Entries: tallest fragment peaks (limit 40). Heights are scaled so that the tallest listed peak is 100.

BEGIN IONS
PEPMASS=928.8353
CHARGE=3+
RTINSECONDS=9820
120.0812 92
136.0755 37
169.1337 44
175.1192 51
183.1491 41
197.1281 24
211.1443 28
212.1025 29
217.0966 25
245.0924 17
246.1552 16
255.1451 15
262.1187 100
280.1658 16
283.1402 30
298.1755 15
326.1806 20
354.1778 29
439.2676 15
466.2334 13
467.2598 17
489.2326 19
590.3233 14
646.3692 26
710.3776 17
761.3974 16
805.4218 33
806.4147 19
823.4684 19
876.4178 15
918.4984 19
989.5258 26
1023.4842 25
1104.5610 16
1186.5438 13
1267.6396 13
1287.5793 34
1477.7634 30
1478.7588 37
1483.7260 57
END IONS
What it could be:
#1 QGITTVAGIPGGAALPLYDALSQSQSIR, probability 90%
Monoisotopic mass: 2783.4818 Da
Precursor error: +0.8 ppm
Share of listed intensity explained: 39%
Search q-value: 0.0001
Neutral mass: 2783.484 Da
Stretches of unproven order: Q1-L15, P16-L17, S22-Q23, S24-I27
Labelled peaks:
175.1192: y1
590.3233: y5
805.4218: y7
918.4984: y8
989.5258: y9
1104.5610: y10
1267.6396: y11
1477.7634: y13
710.3776: b8-H2O
823.4684: b9-H2O
212.1025: PGG internal
283.1402: PGGA internal
354.1778: PGGAA internal
467.2598: PGGAAL internal
489.2326: PLYD internal
136.0755: Y immonium
1478.7588: y13 M+1
Likely interfering peptide: FNIPVTYFDDVIMQR (2+, m/z 929.46): b2 262.1187, y5 646.3692, y6 761.3974, y7 876.4178, y12 1483.7260

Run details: The study covers Candida albicans and Proteus mirabilis HI4320. Experimental condition: strain: HI4320; medium: KBM cell culture medium; treatment: none (unconditioned medium); time: 5 h. Proteins were subjected to digestion with trypsin. Acquired on Q Exactive HF.